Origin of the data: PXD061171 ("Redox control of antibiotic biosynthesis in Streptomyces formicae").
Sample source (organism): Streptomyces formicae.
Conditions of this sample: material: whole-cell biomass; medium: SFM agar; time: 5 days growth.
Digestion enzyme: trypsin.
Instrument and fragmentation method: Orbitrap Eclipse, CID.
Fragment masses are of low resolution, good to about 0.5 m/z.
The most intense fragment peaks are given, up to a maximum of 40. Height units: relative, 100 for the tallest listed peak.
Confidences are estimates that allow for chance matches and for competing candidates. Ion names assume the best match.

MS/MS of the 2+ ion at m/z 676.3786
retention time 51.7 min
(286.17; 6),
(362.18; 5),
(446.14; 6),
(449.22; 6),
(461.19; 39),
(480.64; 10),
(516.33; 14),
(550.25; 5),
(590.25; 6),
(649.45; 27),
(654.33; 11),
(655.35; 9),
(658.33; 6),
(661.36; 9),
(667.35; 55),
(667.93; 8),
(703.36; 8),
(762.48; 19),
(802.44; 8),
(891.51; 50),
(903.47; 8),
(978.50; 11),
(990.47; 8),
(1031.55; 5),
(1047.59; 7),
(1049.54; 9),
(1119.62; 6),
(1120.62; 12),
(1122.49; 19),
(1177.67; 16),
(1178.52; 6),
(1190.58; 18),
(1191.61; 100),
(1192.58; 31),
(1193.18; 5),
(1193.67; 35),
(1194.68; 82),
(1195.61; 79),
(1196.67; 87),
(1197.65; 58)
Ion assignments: 461.19 y5, 590.25 y6, 703.36 y7, 802.44 y8, 903.47 y9, 990.47 y10, 362.18 b1, 449.22 b2, 550.25 b3, 649.45 b4, 762.48 b5, 891.51 b6, 978.50 b7, 1049.54 b8, 1120.62 b9, 1177.67 b10, 286.17 y3-NH3, 1031.55 b8-H2O, 667.35 precursor-H2O^2, 1178.52 b10 iso1
Leading candidate: [TMTpro]-GSTVLESAAGR - very high
Calculated mass: 1350.7428 Da; Precursor error: -0.1 ppm; Intensity explained: 34%; Bonds covered: 10 of 10; Protein: DUF4097 domain-containing protein (KY5_5708, A0A291QGT9); Location: 215-225; Precursor neutral mass: 1350.743 Da